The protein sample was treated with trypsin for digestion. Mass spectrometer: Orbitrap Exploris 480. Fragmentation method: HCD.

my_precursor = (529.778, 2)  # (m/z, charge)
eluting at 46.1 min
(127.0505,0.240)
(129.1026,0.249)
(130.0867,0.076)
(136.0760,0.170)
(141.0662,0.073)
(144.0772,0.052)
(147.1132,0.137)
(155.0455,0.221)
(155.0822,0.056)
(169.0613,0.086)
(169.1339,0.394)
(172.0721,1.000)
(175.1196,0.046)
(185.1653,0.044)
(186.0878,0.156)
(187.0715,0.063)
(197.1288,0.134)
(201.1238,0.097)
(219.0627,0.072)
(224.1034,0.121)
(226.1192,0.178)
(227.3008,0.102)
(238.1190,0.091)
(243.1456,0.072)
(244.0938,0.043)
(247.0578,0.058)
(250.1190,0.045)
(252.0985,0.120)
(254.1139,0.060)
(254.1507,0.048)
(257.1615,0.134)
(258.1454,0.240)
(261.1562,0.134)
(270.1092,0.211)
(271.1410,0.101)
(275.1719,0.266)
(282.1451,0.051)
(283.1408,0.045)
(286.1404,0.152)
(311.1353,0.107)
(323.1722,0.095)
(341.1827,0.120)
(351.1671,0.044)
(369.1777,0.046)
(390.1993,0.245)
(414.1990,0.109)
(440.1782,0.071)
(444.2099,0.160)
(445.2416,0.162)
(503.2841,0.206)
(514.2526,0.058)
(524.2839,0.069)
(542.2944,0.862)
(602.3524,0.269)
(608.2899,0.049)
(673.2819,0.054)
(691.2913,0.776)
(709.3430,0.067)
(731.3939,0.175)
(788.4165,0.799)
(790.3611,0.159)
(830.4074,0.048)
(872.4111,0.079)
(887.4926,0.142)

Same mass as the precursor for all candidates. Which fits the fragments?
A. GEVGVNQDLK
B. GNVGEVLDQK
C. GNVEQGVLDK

B: GNVGEVLDQK.

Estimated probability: 0.99
What each peak is: [(129.1026, "y1-H2O"), (130.0867, "y1-NH3"), (144.0772, "a2"), (147.1132, "y1"), (155.0455, "b2-NH3"), (172.0721, "b2"), (243.1456, "a3"), (254.1139, "b3-NH3"), (257.1615, "y2-H2O"), (258.1454, "y2-NH3"), (271.1410, "b3"), (275.1719, "y2"), (286.1404, "internal VGE"), (311.1353, "b4-NH3"), (390.1993, "y3"), (440.1782, "b5-NH3"), (503.2841, "y4"), (602.3524, "y5"), (731.3939, "y6"), (788.4165, "y7"), (887.4926, "y8")]